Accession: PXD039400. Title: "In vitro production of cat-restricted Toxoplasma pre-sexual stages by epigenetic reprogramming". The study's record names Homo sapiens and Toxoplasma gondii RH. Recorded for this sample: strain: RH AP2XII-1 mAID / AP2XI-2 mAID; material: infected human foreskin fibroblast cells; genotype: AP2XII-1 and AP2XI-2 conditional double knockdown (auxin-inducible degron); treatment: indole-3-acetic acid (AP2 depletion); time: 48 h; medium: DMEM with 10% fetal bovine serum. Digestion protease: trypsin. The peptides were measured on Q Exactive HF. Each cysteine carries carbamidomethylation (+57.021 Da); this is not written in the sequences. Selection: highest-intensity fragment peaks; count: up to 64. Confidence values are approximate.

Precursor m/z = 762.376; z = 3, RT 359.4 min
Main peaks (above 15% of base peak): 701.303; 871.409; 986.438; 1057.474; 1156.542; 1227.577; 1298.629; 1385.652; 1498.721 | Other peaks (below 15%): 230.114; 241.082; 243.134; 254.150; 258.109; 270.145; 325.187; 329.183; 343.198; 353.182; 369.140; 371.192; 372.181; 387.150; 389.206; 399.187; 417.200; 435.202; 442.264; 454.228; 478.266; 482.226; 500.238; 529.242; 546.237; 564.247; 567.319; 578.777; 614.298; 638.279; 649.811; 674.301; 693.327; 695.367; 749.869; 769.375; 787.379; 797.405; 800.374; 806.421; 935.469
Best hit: SSLEEQILSAAVADAVHEMER 99%
Modifications: none | Explained intensity: 97% | Organism: Toxoplasma gondii | Residues the ladder does not order: S1-E4, M19-R21
Matched peaks: {"y3": 435.202, "y4": 564.247, "y5": 701.303, "y6": 800.374, "y7": 871.409, "y8": 986.438, "y9": 1057.474, "y9²⁺": 529.242, "y10": 1156.542, "y10²⁺": 578.777, "y11": 1227.577, "y11²⁺": 614.298, "y12": 1298.629, "y12²⁺": 649.811, "y13": 1385.652, "y13²⁺": 693.327, "y14": 1498.721, "y14²⁺": 749.869, "y15²⁺": 806.421, "b4": 417.200, "b5": 546.237, "b6": 674.301, "b7": 787.379, "y15-H2O²⁺": 797.405, "b3-H2O": 270.145, "b4-H2O": 399.187, "b7-H2O": 769.375, "a4": 389.206, "int SAA": 230.114, "int LE": 243.134, "int EQ": 258.109, "int SAAV": 329.183, "int LSAA": 343.198, "int EQI-H2O": 353.182, "int EEQ-H2O": 369.140, "int EQI": 371.192, "int EEQ": 387.150, "int QILS": 442.264, "int LEEQ": 500.238}